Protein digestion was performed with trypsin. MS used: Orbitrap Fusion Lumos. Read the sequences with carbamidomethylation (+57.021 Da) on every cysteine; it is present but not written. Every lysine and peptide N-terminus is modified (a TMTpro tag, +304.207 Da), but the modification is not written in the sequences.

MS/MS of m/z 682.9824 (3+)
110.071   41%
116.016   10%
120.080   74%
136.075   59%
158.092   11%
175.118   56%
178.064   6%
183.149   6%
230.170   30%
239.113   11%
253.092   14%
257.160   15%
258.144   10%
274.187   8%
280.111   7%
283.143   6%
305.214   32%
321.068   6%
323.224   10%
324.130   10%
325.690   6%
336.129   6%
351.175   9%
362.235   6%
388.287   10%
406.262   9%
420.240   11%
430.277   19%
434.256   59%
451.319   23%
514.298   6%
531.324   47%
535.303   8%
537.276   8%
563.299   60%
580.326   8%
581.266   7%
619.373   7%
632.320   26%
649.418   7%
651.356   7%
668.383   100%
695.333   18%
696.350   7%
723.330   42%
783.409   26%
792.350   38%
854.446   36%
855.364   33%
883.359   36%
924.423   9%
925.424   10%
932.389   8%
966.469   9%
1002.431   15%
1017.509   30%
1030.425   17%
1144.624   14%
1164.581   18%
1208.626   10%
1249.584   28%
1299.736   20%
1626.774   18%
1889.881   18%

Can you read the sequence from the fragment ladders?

The precursor is at m/z 682.9824, its charge is 3+, and its neutral mass is 2045.925 Da.

y fragments, read from the C-terminus, starting with one water and one proton (19.018):
y1 175.118: +156.100 = R
y2 274.187: +99.069 = V
y? 430.277: +156.090 = maybe R, or G + V; order not shown
y? 531.324: +101.047 = T
y? 668.383: +137.059 = H
y? 783.409: +115.026 = D
y? 854.446: +71.037 = A
y? 1017.509: +163.063 = Y
y? 1164.581: +147.072 = F
Whole peptide (MH+) minus the last y ion: 882.35 = a stretch that the mass alone does not identify

The b-ion series, read from the N-terminus, with a start of 1.007 (one proton):
b1 434.256: +433.249 = E with the terminal +304.21
b2 563.299: +129.043 = E
b3 723.330: +160.031 = C(+57.02)
b4 883.359: +160.029 = C(+57.02)
b5 1030.425: +147.066 = F

What the steps support is EECCFYADHT(156.090 Da)VR; they leave the rest open.

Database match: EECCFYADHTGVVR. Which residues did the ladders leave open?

The gap of 156.090 is GV, calculated 156.090.
Peptide mass: 2045.926 Da (calculated).

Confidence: confident, 99%
Ions assigned:
175.118,y(1)
274.187,y(2)
430.277,y(4)
531.324,y(5)
668.383,y(6)
783.409,y(7)
854.446,y(8)
1017.509,y(9)
1164.581,y(10)
434.256,b(1)
563.299,b(2)
723.330,b(3)
883.359,b(4)
1030.425,b(5)
158.092,y(1)-17
257.160,y(2)-17
514.298,y(5)-17
651.356,y(6)-17
325.690,y(6)-18^2+
406.262,a(1)
535.303,a(2)
695.333,a(3)
855.364,a(4)
1002.431,a(5)
239.113,int. HT
253.092,int. DH
258.144,int. TGV
321.068,int. CC
324.130,int. ADH
110.071,imm. H
120.080,imm. F
136.075,imm. Y
305.214,cleaved tag